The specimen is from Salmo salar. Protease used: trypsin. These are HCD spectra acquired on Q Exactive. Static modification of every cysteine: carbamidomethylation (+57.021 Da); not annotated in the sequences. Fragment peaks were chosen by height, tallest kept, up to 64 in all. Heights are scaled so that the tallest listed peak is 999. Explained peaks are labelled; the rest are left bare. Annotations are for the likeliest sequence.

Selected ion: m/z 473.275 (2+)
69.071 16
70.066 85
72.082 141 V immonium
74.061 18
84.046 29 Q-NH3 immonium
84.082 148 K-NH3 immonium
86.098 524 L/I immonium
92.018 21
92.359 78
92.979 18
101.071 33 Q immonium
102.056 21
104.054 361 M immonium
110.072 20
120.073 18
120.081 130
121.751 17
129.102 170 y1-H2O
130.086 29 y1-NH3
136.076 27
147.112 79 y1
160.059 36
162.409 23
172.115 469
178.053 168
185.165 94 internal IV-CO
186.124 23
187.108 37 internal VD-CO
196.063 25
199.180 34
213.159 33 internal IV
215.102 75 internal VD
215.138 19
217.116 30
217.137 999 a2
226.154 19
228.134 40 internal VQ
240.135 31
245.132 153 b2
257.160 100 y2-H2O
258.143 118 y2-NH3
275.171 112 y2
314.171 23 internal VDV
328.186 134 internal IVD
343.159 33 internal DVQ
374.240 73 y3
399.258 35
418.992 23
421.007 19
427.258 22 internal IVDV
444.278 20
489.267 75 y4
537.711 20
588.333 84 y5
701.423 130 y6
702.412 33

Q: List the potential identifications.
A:
1. MIIVDVQK: 99%

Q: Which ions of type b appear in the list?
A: b2.

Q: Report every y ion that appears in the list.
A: y1, y2, y3, y4, y5 and y6.

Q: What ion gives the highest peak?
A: It is a2 at m/z 217.137: the first 2 residues (MI), charge 1+, minus CO.